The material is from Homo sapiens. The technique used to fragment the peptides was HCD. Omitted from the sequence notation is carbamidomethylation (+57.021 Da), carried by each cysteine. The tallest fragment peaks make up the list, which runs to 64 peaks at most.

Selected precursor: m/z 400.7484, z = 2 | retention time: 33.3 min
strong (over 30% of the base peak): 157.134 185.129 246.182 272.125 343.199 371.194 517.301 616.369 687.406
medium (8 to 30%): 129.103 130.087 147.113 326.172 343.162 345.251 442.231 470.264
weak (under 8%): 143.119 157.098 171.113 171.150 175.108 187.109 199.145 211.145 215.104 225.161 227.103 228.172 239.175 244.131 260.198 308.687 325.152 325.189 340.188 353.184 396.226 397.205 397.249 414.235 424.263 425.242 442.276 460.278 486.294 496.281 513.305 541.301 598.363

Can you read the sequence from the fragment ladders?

A neutral mass of 799.482 Da follows from the precursor at m/z 400.7484 with charge 2+.

y ladder, starting at 19.018 for water plus a proton, read from the C-terminus:
y1 147.113: +128.095 = K
y2 246.182: +99.069 = V
y3 345.251: +99.069 = V
y4 460.278: +115.027 = D
y5 517.301: +57.023 = G
y6 616.369: +99.068 = V
y7 687.406: +71.037 = A
The gap from the last y ion to the whole peptide (MH+) is 113.08, which corresponds to L/I

The peptide that matches is LAVGDVVK, with a calculated mass of 799.480 Da. Caveat: nothing in these steps tells L from I.

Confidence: almost certain
Matched peaks:
* 129.10 = y1-H2O
* 130.09 = y1-NH3
* 143.12 = int(AV-CO)
* 147.11 = y1
* 157.10 = int(VG)
* 157.13 = a2
* 171.11 = int(AV)
* 171.15 = int(VV-CO)
* 185.13 = b2
* 187.11 = int(DV-CO)
* 199.15 = int(VV)
* 215.10 = int(DV)
* 228.17 = y2-H2O
* 246.18 = y2
* 272.13 = int(VGD)
* 308.69 = y6++
* 343.16 = int(AVGD)
* 345.25 = y3
* 371.19 = int(VGDV)
* 460.28 = y4
* 517.30 = y5
* 598.36 = y6-H2O
* 616.37 = y6
* 687.41 = y7